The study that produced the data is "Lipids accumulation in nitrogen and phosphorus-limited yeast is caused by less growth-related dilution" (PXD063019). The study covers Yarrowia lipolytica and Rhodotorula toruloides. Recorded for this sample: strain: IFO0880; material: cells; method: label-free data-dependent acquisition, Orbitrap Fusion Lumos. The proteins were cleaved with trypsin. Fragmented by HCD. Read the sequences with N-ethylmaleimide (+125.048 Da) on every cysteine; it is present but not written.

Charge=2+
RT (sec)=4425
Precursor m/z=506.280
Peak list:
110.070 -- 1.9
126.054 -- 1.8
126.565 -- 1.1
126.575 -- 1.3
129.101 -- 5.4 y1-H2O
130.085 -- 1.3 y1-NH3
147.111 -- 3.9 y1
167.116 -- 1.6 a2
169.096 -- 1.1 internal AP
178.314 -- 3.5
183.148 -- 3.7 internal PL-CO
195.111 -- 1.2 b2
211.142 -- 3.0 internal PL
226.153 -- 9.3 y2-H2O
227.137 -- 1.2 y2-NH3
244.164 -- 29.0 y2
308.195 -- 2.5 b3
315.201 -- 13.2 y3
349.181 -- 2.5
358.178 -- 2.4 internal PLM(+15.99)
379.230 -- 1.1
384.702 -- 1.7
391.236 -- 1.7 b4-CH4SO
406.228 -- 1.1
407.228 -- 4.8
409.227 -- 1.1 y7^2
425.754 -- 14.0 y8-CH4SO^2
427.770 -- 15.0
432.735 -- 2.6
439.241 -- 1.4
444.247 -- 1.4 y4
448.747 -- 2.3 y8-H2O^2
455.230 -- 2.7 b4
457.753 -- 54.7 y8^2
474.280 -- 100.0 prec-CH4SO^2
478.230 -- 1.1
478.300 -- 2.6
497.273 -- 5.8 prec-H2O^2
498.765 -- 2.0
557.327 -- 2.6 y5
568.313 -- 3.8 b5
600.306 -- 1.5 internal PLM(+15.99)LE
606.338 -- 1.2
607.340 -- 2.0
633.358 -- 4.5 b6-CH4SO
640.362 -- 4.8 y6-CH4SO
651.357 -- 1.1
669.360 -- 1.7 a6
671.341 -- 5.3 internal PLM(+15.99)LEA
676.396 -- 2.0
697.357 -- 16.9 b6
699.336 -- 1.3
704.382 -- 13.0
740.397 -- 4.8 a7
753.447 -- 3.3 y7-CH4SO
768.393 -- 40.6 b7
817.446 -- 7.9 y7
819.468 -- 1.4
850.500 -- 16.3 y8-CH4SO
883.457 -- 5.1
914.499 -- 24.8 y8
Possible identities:
#1 PPLM(+15.99)LEAPK, probability 0.99
Modifications: oxidation on M4
Observed mass: 1010.545 Da
Specificity: one end was not made by the enzyme